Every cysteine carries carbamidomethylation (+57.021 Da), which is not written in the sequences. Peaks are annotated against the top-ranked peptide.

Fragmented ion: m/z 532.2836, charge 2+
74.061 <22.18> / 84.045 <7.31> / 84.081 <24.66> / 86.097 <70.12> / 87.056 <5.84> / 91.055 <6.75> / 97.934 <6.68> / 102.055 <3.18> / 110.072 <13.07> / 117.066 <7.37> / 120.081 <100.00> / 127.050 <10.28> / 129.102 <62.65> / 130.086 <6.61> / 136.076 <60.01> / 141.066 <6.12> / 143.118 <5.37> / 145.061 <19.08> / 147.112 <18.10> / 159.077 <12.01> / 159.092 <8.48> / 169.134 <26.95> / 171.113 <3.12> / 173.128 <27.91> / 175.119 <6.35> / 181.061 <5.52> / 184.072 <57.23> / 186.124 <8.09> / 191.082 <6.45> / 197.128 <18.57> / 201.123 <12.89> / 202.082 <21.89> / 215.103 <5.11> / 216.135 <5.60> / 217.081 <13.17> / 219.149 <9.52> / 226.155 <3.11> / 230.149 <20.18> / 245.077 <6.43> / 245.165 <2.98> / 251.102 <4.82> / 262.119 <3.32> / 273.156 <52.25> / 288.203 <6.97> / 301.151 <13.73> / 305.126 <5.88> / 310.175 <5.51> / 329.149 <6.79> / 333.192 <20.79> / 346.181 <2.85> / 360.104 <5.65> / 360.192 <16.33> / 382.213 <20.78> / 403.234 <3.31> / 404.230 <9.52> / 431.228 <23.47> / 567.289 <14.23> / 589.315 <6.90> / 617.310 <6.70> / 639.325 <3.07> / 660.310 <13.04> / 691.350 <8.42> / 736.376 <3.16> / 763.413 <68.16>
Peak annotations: 147.112 y1; 333.192 y2; 404.230 y3; 567.289 y4; 763.413 y6; 382.213 y6^2+; 145.061 b1; 202.082 b2; 301.151 b3; 129.102 y1-18; 130.086 y1-17; 184.072 b2-18; 117.066 a1; 273.156 a3; 360.192 PVY internal; 431.228 PVYA internal; 617.310 PVYAW internal; 74.061 Imm-T; 84.081 Imm-K-17; 136.076 Imm-Y; 159.092 Imm-W
Sequences that fit:
1) (carb)-TGVPVYAWK, probability 90%
Share of listed intensity explained: 52%; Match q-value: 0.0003; Measured neutral mass: 1062.553 Da; Residues whose order the peaks leave open: P4-V5

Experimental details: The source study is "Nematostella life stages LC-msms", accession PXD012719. The sample was prepared from Nematostella vectensis. The digest was prepared with trypsin. The mass spectrometer used was Q Exactive, with HCD as the fragmentation method.